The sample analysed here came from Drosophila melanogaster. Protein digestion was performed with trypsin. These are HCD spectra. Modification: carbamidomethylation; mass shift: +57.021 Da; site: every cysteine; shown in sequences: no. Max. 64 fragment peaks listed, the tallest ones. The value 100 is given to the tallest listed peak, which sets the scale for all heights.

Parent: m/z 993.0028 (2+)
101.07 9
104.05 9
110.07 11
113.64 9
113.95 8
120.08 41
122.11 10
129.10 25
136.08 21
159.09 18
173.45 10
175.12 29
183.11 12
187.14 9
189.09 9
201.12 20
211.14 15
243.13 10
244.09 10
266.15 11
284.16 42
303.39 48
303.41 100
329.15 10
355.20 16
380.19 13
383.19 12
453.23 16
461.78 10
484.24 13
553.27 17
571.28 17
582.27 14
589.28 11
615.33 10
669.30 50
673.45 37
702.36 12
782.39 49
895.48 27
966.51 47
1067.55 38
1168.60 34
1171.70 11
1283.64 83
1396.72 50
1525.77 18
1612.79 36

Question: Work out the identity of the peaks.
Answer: Imm-M 104.05, Imm-F 120.08, y(1) 175.12, b(2)-H2O 183.11, internal ST 189.09, b(2) 201.12, internal EL 243.13, b(3)-H2O 284.16, b(4)-H2O 355.20, y(3) 453.23, b(6)-H2O 571.28, y(4) 582.27, b(6) 589.28, y(5) 669.30, b(7) 702.36, y(6) 782.39, y(7) 895.48, y(8) 966.51, y(9) 1067.55, y(10) 1168.60, y(11) 1283.64, y(12) 1396.72, y(13) 1525.77, y(14) 1612.79

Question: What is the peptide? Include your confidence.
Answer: LSTASELDTTALLSEMFR [confident]